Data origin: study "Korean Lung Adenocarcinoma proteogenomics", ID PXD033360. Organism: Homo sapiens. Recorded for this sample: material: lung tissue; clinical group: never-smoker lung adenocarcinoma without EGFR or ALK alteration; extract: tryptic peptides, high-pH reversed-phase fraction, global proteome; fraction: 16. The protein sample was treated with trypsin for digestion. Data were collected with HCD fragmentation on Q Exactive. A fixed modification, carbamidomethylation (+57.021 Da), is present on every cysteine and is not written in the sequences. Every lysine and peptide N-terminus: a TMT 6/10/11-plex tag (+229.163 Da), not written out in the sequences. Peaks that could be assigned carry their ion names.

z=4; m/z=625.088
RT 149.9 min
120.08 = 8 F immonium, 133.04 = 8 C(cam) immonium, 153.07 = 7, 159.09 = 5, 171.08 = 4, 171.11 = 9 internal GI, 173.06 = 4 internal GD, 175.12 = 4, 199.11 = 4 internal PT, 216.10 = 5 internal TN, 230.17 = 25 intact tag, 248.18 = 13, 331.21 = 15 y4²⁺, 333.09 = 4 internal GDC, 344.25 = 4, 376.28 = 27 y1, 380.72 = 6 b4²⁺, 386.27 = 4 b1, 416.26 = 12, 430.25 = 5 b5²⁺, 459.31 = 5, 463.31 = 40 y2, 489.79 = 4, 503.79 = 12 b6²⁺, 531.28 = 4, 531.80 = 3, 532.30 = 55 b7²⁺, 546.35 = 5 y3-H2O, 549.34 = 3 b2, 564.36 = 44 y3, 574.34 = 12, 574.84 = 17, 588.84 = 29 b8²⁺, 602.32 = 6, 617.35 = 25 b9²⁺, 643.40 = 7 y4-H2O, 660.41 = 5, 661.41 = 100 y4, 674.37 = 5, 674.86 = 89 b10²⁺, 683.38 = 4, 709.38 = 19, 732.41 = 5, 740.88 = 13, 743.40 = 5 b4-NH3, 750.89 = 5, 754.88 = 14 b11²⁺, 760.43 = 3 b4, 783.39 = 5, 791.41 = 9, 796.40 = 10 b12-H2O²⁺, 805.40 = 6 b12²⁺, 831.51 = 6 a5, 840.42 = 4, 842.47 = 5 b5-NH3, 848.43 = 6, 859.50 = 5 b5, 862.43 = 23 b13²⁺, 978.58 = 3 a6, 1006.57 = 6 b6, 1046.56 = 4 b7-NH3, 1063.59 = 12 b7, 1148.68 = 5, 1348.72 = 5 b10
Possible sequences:
#1 RYPNVFGIGDCTNLPTSK [secure]
Molecular formula: C105[13C]8H179N27[15N]2O32S; Theoretical neutral mass: 2496.3201 Da; Bonds covered: 16 of 17; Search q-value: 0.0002; Source protein: Sulfide:quinone oxidoreductase, mitochondrial (SQOR, Q9Y6N5); Organism: Homo sapiens; Observed mass: 2496.323 Da